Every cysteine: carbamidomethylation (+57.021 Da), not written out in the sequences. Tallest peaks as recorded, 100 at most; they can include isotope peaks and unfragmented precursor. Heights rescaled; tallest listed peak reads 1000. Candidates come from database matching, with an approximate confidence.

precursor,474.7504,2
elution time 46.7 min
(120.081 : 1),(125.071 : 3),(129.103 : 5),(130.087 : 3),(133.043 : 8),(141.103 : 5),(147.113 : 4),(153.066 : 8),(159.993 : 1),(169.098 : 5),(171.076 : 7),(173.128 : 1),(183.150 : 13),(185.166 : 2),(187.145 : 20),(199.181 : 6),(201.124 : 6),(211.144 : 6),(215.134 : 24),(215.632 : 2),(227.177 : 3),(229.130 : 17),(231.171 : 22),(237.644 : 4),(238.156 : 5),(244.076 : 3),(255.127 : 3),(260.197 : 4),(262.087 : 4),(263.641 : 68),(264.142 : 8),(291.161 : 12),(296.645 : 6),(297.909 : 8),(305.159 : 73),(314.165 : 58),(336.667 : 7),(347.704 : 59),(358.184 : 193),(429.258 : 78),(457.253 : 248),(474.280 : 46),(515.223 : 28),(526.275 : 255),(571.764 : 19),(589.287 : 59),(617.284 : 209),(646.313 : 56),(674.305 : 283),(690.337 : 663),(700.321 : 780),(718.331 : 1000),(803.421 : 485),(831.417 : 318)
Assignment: RSNVCTLV (firm)
Molecular formula: C38H69N13O13S; Theoretical neutral mass: 947.4859 Da; Error: +0.4 ppm; Bond coverage: 5 of 7; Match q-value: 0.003; Protein: Neutrophil elastase (ELANE, P08246); Protein positions: 183-190; Protein's organism: Homo sapiens; Observed mass: 947.486 Da; Cleavage: one end was not made by the enzyme
Explained peaks:
mz,ion
133.043,immonium C(cam)
229.130,b4(2+)
231.171,y2
244.076,internal-CT-H2O
262.087,internal-CT
358.184,b3
429.258,a4
457.253,b4
589.287,a5
617.284,b5
690.337,a6
700.321,b6-H2O
718.331,b6
803.421,a7
831.417,b7

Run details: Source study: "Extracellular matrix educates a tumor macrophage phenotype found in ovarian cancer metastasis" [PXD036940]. The biological source of the sample is Homo sapiens. Recorded for this sample: clinical group: ovarian cancer metastasis; extract: ECM enrichment, urea solubilization, trypsin digest. Peptides were generated by digestion with trypsin. The mass spectrometer was Q Exactive.